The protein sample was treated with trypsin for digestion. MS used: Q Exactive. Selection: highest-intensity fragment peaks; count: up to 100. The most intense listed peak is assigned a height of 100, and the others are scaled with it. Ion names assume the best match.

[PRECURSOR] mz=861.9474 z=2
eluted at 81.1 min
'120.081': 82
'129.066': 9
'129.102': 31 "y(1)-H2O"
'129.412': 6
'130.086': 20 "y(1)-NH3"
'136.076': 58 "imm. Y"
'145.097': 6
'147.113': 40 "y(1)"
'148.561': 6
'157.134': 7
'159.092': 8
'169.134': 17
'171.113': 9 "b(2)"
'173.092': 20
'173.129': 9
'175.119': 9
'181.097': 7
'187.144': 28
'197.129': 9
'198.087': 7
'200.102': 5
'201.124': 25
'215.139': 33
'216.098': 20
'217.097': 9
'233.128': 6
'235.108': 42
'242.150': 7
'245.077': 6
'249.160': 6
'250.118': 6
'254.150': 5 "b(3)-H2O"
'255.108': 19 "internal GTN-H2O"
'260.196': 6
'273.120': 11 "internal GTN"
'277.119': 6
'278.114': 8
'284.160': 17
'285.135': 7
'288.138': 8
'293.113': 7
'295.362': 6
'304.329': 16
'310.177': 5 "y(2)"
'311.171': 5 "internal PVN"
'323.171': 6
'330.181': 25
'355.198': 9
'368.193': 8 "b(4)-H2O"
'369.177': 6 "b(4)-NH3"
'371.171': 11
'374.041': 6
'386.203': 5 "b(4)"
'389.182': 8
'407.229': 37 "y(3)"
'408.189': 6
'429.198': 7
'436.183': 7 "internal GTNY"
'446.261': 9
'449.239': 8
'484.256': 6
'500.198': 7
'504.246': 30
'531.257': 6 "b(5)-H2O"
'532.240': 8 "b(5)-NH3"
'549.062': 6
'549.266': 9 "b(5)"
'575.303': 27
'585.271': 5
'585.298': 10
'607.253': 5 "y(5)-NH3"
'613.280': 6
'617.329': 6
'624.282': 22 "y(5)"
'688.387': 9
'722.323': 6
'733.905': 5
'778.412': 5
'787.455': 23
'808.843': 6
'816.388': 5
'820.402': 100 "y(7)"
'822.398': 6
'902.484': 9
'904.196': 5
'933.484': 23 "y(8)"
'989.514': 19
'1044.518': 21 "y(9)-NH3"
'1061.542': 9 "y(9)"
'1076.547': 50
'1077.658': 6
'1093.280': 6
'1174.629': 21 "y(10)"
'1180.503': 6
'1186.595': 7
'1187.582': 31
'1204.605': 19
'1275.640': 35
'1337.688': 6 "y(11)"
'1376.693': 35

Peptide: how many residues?
15 amino acid residues.

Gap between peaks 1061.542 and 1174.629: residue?
Spacing 113.087 -> leucine or isoleucine (L/I), residue mass 113.084.

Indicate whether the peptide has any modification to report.
Modifications to report: none.

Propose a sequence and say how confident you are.
LGTNYLQLPVNCPYK (prob. 0.99)

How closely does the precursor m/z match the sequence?
Against the calculated m/z of 861.9478, the error is -0.5 ppm.

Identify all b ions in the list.
b2, b4 and b5.

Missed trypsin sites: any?
The peptide contains none.

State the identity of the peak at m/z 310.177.
The peak at m/z 310.177 comes from y(2), that is, the last 2 residues (YK), charge 1+.